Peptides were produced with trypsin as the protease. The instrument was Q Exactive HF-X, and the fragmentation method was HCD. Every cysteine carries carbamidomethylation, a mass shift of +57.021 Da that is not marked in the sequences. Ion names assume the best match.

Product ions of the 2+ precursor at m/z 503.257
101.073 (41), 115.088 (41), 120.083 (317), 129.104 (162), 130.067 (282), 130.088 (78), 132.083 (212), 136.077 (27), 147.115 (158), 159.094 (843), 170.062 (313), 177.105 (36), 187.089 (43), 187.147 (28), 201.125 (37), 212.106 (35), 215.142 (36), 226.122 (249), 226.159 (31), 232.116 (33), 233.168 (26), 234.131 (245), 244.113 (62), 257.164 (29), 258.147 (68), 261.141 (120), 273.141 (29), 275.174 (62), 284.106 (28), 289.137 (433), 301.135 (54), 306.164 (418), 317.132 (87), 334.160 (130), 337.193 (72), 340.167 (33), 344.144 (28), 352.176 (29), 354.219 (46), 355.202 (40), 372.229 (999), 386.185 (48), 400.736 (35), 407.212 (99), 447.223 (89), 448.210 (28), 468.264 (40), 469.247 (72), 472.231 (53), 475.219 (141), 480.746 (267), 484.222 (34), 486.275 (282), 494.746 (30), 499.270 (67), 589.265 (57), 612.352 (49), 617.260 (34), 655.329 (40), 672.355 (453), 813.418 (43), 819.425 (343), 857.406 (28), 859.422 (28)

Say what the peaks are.
y1 = 147.115 | y2 = 275.174 | y3 = 372.229 | y4 = 486.275 | y5 = 672.355 | y6 = 819.425 | b2 = 334.160 | y1-H2O = 129.104 | y1-NH3 = 130.088 | y2-H2O = 257.164 | y2-NH3 = 258.147 | y3-H2O = 354.219 | y3-NH3 = 355.202 | y4-H2O = 468.264 | y4-NH3 = 469.247 | y5-NH3 = 655.329 | b4-NH3 = 617.260 | a2 = 306.164 | parent-NH3²⁺ = 494.746 | int NP = 212.106 | int PQ = 226.122 | int WN = 301.135 | int NPQ = 340.167 | imm(Q) = 101.073 | imm(F) = 120.083 | imm(W) = 159.094

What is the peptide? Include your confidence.
WFWNPQK, near certain

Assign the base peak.
The annotation at m/z 372.229 is y3, which stands for the last 3 residues (PQK), charge 1+.